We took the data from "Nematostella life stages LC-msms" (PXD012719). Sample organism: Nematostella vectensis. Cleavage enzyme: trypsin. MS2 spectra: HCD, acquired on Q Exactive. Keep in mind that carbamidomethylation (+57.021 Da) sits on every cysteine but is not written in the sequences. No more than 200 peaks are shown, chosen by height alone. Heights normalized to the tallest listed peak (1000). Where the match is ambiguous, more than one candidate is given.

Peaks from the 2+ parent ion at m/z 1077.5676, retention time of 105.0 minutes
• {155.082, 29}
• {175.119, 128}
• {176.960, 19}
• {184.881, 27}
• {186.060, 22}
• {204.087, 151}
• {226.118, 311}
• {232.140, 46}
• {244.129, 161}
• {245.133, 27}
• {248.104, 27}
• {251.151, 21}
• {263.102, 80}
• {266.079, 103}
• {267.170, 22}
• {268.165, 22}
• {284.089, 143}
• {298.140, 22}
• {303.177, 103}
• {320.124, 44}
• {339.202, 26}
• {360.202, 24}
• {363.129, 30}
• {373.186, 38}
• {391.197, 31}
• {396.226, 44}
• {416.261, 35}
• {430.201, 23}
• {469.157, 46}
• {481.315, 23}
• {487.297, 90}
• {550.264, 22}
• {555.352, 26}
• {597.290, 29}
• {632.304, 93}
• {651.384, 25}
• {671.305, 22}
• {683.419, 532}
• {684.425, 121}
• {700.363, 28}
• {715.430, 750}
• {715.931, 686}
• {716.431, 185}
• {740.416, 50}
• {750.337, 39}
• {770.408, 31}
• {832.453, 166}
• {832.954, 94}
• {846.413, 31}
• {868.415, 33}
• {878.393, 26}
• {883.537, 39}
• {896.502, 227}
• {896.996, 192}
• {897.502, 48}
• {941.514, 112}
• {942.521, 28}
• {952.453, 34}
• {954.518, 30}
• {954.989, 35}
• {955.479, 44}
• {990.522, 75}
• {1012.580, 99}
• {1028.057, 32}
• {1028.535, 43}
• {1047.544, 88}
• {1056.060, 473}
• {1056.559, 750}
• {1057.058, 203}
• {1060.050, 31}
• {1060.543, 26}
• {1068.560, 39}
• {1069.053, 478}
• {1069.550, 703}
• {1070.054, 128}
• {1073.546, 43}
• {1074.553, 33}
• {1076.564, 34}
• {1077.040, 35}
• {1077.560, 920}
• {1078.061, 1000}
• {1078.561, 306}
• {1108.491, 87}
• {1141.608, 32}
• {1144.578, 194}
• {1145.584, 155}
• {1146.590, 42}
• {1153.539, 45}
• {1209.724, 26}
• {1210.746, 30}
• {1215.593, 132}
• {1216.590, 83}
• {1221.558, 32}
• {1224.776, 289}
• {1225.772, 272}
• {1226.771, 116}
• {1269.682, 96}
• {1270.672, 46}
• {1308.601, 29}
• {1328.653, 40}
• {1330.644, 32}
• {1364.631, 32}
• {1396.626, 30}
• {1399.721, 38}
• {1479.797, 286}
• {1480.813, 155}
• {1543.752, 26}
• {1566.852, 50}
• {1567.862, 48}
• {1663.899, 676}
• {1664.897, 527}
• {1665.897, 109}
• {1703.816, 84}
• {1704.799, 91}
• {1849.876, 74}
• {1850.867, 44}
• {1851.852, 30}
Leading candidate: [+43.0058]-GFDKPSPIQEESIPVALAGR
Confidence in the match: medium, 80%
Other candidates: none found
Matched peaks: 1078.061 precursor^2+i, 1077.560 precursor^2, 1069.550 precursor-NH3^2+i, 1663.899 y16, 683.419 y7, 1664.897 y16+i, 1069.053 precursor-NH3^2, 1078.561 precursor^2+2i, 1479.797 y14, 896.502 y17^2, 896.996 y17^2+i, 832.453 y16^2, 1480.813 y14+i, 175.119 y1, 1070.054 precursor-NH3^2+2i, 684.425 y7+i, 1665.897 y16+2i, 303.177 y3, 1012.580 y10, 1269.682 y12, 832.954 y16^2+i, 487.297 y5, 740.416 y14^2, 1566.852 y15, 897.502 y17^2+2i, 1567.862 y15+i, 232.140 y2, 883.537 y9, 1068.560 precursor-H2O^2, 416.261 y4, 868.415 b8-NH3, 1141.608 y11, 391.197 internal-FDK, 363.129 b3, 597.290 internal-PIQEE, 248.104 b2, 339.202 internal-PIQ, 268.165 internal-PVA, 671.305 b12-NH3^2